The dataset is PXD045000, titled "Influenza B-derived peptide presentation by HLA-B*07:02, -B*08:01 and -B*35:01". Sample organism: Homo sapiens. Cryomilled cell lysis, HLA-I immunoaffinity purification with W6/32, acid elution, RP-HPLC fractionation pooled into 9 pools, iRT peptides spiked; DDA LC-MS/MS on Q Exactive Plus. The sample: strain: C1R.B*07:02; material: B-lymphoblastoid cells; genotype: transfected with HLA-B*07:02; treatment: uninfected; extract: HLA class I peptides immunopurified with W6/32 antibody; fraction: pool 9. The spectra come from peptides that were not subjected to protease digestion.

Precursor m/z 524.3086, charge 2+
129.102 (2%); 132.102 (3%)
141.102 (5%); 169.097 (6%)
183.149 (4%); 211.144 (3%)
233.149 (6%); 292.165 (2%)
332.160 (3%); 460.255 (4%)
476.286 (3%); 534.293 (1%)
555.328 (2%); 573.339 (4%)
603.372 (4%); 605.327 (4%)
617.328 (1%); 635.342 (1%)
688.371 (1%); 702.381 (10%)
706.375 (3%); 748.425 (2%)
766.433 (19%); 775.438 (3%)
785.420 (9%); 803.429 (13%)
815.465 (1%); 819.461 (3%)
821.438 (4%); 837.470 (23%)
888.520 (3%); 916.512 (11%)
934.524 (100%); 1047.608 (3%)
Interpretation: IPAYKLETL, probability 0.99
PTMs: none; Mass error: +1.4 ppm; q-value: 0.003; Protein match: 3-hydroxy-3-methylglutaryl-coenzyme A reductase (HMGCR, P04035); Protein positions: 476-484; Taxon: Homo sapiens; Observed mass: 1046.603 Da; Residues whose order the peaks leave open: L6-E7
Fragment matches: 132.102: y1 +L; 233.149: y2 +T; 603.372: y5 +KLE; 766.433: y6 +Y; 837.470: y7 +A; 934.524: y8 +P; 211.144: b2 +IP; 573.339: b5 +AYK; 815.465: b7 +LE; 916.512: b8 +T; 748.425: y6-18; 819.461: y7-18; 555.328: b5-18; 183.149: a2; 888.520: a8; 1047.608: precursor; 141.102: internal PA-28; 169.097: internal PA; 292.165: internal YK; 332.160: internal PAY; 460.255: internal PAYK; 476.286: internal AYKL; 534.293: internal YKLE; 702.381: internal PAYKLE